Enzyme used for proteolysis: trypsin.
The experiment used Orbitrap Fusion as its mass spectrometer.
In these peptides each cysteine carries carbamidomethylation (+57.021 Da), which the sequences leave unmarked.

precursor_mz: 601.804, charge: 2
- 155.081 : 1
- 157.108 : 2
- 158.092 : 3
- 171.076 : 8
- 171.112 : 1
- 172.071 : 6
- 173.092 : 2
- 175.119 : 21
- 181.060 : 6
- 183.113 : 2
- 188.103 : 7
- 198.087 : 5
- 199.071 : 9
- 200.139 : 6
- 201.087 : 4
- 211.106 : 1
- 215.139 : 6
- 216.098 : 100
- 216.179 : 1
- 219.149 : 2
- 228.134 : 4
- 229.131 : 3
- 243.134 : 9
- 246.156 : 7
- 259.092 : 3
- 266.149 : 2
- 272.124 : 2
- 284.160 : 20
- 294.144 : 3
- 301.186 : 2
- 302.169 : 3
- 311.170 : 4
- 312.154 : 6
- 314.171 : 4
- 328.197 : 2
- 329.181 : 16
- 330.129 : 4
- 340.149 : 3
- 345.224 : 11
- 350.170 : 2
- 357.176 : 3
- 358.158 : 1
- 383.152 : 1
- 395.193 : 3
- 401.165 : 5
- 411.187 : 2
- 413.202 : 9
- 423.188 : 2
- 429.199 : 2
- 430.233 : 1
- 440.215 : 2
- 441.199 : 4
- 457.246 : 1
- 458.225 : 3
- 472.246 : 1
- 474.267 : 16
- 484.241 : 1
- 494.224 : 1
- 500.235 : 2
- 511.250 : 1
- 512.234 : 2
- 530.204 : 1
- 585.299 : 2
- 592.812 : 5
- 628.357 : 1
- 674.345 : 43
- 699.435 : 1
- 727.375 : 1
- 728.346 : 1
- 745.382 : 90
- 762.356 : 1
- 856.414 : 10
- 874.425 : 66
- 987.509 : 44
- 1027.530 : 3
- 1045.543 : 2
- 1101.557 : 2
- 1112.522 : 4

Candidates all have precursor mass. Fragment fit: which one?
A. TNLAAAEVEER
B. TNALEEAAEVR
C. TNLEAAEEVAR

Result: C, TNLEAAEEVAR. b and y ions matched to peaks: 6 for A, 6 for B and 12 for C.

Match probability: 99%
Assigned peaks: 175.12 [y(1)] | 246.16 [y(2)] | 345.22 [y(3)] | 474.27 [y(4)] | 674.35 [y(6)] | 745.38 [y(7)] | 874.43 [y(8)] | 987.51 [y(9)] | 1101.56 [y(10)] | 216.10 [b(2)] | 329.18 [b(3)] | 458.23 [b(4)] | 157.11 [y(1)-H2O] | 158.09 [y(1)-NH3] | 229.13 [y(2)-NH3] | 328.20 [y(3)-NH3] | 585.30 [y(5)-H2O] | 727.38 [y(7)-H2O] | 856.41 [y(8)-H2O] | 429.20 [y(8)-NH3^2] | 198.09 [b(2)-H2O] | 199.07 [b(2)-NH3] | 311.17 [b(3)-H2O] | 312.15 [b(3)-NH3] | 440.22 [b(4)-H2O] | 441.20 [b(4)-NH3] | 511.25 [b(5)-H2O] | 512.23 [b(5)-NH3] | 188.10 [a(2)] | 301.19 [a(3)] | 171.11 [int(VA)] | 173.09 [int(EA-CO)] | 200.14 [int(NL-CO)] | 201.09 [int(EA)] | 215.14 [int(LE-CO)] | 228.13 [int(NL)] | 243.13 [int(LE)] | 259.09 [int(EE)] | 272.12 [int(EAA)] | 314.17 [int(LEA)] | 330.13 [int(AEE)] | 340.15 [int(EEV-H2O)] | 357.18 [int(NLE)] | 358.16 [int(EEV)] | 401.17 [int(EAAE)]